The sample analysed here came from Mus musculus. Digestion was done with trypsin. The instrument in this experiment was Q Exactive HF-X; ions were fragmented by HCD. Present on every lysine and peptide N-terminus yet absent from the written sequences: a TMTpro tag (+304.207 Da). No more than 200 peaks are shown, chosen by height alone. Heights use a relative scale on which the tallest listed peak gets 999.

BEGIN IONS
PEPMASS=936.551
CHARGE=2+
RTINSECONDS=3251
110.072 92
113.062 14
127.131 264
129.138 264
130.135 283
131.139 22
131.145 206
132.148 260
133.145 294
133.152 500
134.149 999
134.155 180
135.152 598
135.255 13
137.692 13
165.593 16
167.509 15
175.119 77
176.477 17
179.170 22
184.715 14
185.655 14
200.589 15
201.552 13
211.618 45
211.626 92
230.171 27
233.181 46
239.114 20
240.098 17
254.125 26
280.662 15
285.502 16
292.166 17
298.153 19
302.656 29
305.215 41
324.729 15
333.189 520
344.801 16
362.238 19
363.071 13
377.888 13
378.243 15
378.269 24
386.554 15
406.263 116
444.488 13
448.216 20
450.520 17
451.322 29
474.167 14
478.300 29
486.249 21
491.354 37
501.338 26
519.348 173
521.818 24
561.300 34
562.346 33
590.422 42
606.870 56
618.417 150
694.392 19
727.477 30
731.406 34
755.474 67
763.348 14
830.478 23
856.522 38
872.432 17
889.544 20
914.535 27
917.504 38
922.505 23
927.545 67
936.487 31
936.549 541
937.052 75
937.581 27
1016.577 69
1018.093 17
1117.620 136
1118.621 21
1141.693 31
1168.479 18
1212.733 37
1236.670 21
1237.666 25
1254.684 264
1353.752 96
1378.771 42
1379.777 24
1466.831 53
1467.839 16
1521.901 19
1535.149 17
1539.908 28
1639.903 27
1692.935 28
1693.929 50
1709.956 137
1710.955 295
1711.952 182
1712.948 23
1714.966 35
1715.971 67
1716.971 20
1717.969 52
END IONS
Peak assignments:
- 175.119: y_1
- 333.189: y_3
- 448.216: y_4
- 561.300: y_5
- 731.406: y_7
- 830.478: y_8
- 917.504: y_9
- 1016.577: y_10
- 1117.620: y_11
- 1254.684: y_12
- 1353.752: y_13
- 1466.831: y_14
- 406.263: b_1
- 519.348: b_2
- 618.417: b_3
- 755.474: b_4
- 856.522: b_5
- 521.818: b_7++
- 1141.693: b_8
- 1212.733: b_9
- 606.870: b_9++
- 1539.908: b_12
- 1236.670: y_12-H2O
- 1237.666: y_12-NH3
- 501.338: b_2-H2O
- 562.346: b_8-H2O++
- 1521.901: b_12-H2O
- 378.269: a_1
- 491.354: a_2
- 590.422: a_3
- 727.477: a_4
- 927.545: p-H2O++
- 936.549: p++
- 239.114: int HT
- 110.072: imm(H)
- 305.215: whole tag
- 127.131: tag reporter
- 129.138: tag reporter
- 130.135: tag reporter
- 131.139: tag reporter
- 131.145: tag reporter
- 132.148: tag reporter
- 133.145: tag reporter
- 133.152: tag reporter
- 134.149: tag reporter
- 134.155: tag reporter
- 135.152: tag reporter
- 937.052: p++ isotope
- 1118.621: y_11 isotope
- 1467.839: y_14 isotope
Possible sequences:
1. TLVHTVSVAVIDGTR | almost certain
PTMs: only the fixed ones; Formula: C76[13C]7H143N21[15N]2O25; Share of listed intensity explained: 78%; Cleavages seen: 13 of 14; Protein: A-kinase anchor protein 12 (Akap12, Q9WTQ5)